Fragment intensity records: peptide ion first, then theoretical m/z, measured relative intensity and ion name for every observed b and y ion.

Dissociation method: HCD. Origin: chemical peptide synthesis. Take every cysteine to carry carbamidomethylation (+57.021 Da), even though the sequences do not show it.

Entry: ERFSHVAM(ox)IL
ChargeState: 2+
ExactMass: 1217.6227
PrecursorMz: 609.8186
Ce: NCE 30
mz_values: [245.186, 329.159, 378.693, 392.221, 414.212, 463.258, 487.729, 520.251, 544.271, 657.310, 756.379, 827.416, 974.451]
intensity_values: [50, 100, 130, 40, 410, 20, 1000, 20, 150, 180, 150, 120, 60]
ion: ["y2", "b5^2", "b6^2", "y3", "b7^2", "y4", "b8^2", "b4", "b9^2", "b5", "b6", "b7", "b8"]

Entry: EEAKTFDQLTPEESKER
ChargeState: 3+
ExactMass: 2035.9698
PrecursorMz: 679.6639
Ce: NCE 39
mz_values: [175.119, 259.092, 304.162, 330.130, 389.190, 432.257, 437.717, 458.225, 488.241, 519.289, 559.272, 648.331, 706.341, 777.374, 803.368, 821.368, 874.427, 949.426, 975.474, 1088.558]
intensity_values: [280, 110, 60, 30, 10, 40, 270, 40, 30, 250, 50, 320, 30, 250, 100, 60, 1000, 60, 130, 30]
ion: ["y1", "b2", "y2", "b3", "y6^2", "y3", "y7^2", "b4", "y8^2", "y4", "b5", "y5", "b6", "y6", "b14^2", "b7", "y7", "b8", "y8", "y9"]

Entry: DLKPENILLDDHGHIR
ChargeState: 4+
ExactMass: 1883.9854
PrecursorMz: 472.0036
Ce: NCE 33
mz_values: [175.119, 229.118, 288.203, 292.158, 310.175, 321.498, 349.179, 357.213, 367.688, 425.202, 425.262, 481.744, 482.283, 510.267, 538.286, 552.965, 583.309, 594.828, 619.342, 651.849, 697.352, 734.369, 764.897, 810.436, 849.396, 923.520, 962.480, 1075.564]
intensity_values: [290, 160, 140, 10, 760, 10, 40, 50, 500, 600, 140, 1000, 530, 20, 490, 50, 150, 20, 380, 10, 610, 230, 30, 250, 290, 20, 70, 10]
ion: ["y1", "b2", "y2", "b5^2", "y5^2", "y8^3", "b6^2", "b3", "y6^2", "y7^2", "y3", "y8^2", "y4", "y13^3", "y9^2", "y14^3", "b5", "y10^2", "y5", "y11^2", "b6", "y6", "y13^2", "b7", "y7", "b8", "y8", "y9"]

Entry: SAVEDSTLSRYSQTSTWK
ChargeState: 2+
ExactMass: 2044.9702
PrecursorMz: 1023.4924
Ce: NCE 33
mz_values: [147.113, 159.076, 258.145, 333.192, 434.240, 502.214, 521.272, 605.291, 622.320, 750.378, 772.889, 830.402, 894.924, 944.458, 1000.473, 1046.511, 1209.575, 1243.607, 1296.607, 1424.665, 1525.713, 1544.770, 1612.745, 1659.797, 1713.793]
intensity_values: [500, 286, 357, 1000, 571, 143, 428, 214, 214, 143, 643, 286, 286, 286, 214, 286, 143, 214, 214, 214, 214, 214, 286, 143, 428]
ion: ["y1", "b2", "b3", "y2", "y3", "b5", "y4", "b11^2", "y5", "y6", "y13^2", "y14^2", "y15^2", "y16^2", "y8", "b10", "b11", "y10", "b12", "b13", "b14", "y13", "b15", "y14", "b16"]

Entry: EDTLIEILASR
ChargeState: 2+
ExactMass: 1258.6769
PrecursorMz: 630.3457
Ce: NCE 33
mz_values: [175.119, 245.077, 262.151, 333.188, 346.124, 401.245, 446.272, 459.209, 559.356, 572.293, 688.399, 701.335, 801.483, 914.567, 1015.615, 1130.642]
intensity_values: [60, 180, 80, 190, 290, 10, 260, 100, 320, 40, 1000, 20, 800, 160, 100, 20]
ion: ["y1", "b2", "y2", "y3", "b3", "y7^2", "y4", "b4", "y5", "b5", "y6", "b6", "y7", "y8", "y9", "y10"]

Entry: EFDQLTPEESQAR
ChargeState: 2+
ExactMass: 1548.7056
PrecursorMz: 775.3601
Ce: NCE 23
mz_values: [175.119, 246.156, 277.118, 392.145, 408.696, 459.220, 461.247, 520.204, 579.791, 590.289, 633.288, 637.305, 719.332, 734.336, 816.385, 917.432, 1030.516, 1158.575, 1273.602]
intensity_values: [10, 20, 20, 30, 10, 20, 40, 80, 20, 30, 170, 20, 20, 190, 1000, 540, 140, 30, 40]
ion: ["y1", "y2", "b2", "b3", "y7^2", "y8^2", "y4", "b4", "y10^2", "y5", "b5", "y11^2", "y6", "b6", "y7", "y8", "y9", "y10", "y11"]

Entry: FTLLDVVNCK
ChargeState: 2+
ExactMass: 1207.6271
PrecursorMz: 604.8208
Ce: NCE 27
mz_values: [147.113, 249.123, 307.143, 362.207, 421.186, 424.221, 475.292, 480.763, 520.255, 531.287, 590.318, 619.323, 689.387, 734.350, 788.455, 847.434, 960.518, 1061.566]
intensity_values: [40, 340, 90, 180, 240, 20, 50, 120, 260, 30, 50, 300, 50, 1000, 30, 750, 730, 160]
ion: ["y1", "b2", "y2", "b3", "y3", "y7^2", "b4", "y8^2", "y4", "y9^2", "b5", "y5", "b6", "y6", "b7", "y7", "y8", "y9"]

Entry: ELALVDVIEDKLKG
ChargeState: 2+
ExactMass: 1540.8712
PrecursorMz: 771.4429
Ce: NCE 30
mz_values: [204.134, 243.134, 314.171, 317.218, 427.255, 445.313, 526.324, 558.319, 560.340, 614.861, 641.350, 650.380, 689.383, 740.419, 802.467, 901.535, 1016.562, 1115.631, 1228.715, 1299.752, 1338.751]
intensity_values: [160, 420, 1000, 80, 380, 150, 130, 50, 110, 110, 110, 190, 250, 80, 330, 230, 930, 630, 220, 200, 50]
ion: ["y2", "b2", "b3", "y3", "b4", "y4", "b5", "y10^2", "y5", "y11^2", "b6", "y12^2", "y6", "b7", "y7", "y8", "y9", "y10", "y11", "y12", "b12"]

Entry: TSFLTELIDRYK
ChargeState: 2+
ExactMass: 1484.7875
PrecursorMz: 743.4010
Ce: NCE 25
mz_values: [147.113, 189.087, 310.176, 336.155, 449.239, 466.277, 519.285, 550.287, 575.827, 581.304, 588.817, 649.361, 670.348, 679.330, 692.877, 694.388, 792.414, 807.472, 905.498, 936.515, 1020.525, 1037.563, 1150.647, 1176.626, 1297.715, 1339.689]
intensity_values: [795, 128, 1000, 641, 231, 692, 128, 128, 282, 359, 128, 744, 51, 128, 179, 487, 154, 436, 77, 385, 128, 744, 231, 128, 77, 103]
ion: ["y1", "b2", "y2", "b3", "b4", "y3", "y8^2", "b5", "y9^2", "y4", "b10^2", "y10^2", "b11^2", "b6", "y11^2", "y5", "b7", "y6", "b8", "y7", "b9", "y8", "y9", "b10", "y10", "b11"]

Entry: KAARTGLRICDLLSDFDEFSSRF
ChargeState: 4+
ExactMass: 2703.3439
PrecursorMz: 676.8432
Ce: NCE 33
mz_values: [166.086, 200.139, 322.164, 409.219, 414.896, 452.591, 490.285, 496.251, 519.296, 557.638, 564.327, 606.661, 621.840, 643.320, 645.004, 678.382, 734.924, 772.362, 778.440, 835.954, 869.375, 887.389, 909.488, 967.002, 1031.523, 1034.458, 1149.485, 1236.517]
intensity_values: [330, 20, 40, 220, 80, 70, 40, 710, 20, 80, 20, 10, 360, 560, 40, 330, 300, 270, 100, 1000, 40, 210, 110, 310, 170, 20, 20, 20]
ion: ["y1", "b2", "y5^2", "y3", "b11^3", "b12^3", "b13^3", "y4", "b14^3", "b15^3", "b10^2", "b16^3", "b11^2", "y5", "b17^3", "b12^2", "b13^2", "y6", "b14^2", "b15^2", "y14^2", "y7", "b16^2", "b17^2", "b18^2", "y8", "y9", "y10"]

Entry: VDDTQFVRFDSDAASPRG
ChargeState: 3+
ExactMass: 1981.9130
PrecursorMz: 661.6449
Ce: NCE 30
mz_values: [215.103, 329.193, 330.130, 416.225, 431.177, 481.241, 487.262, 558.299, 559.236, 589.781, 612.288, 639.315, 673.326, 706.304, 712.849, 760.358, 776.879, 827.403, 875.385, 876.397, 884.916, 942.430, 961.474, 1022.454, 1223.569]
intensity_values: [350, 70, 180, 150, 100, 20, 220, 300, 30, 350, 10, 360, 100, 40, 750, 200, 550, 480, 40, 140, 910, 1000, 20, 40, 20]
ion: ["b2", "y3", "b3", "y4", "b4", "b8^2", "y5", "y6", "b5", "y11^2", "b10^2", "y12^2", "y7", "b6", "y13^2", "y8", "y14^2", "y15^2", "y9", "b16^2", "y16^2", "y17^2", "b8", "y10", "b10"]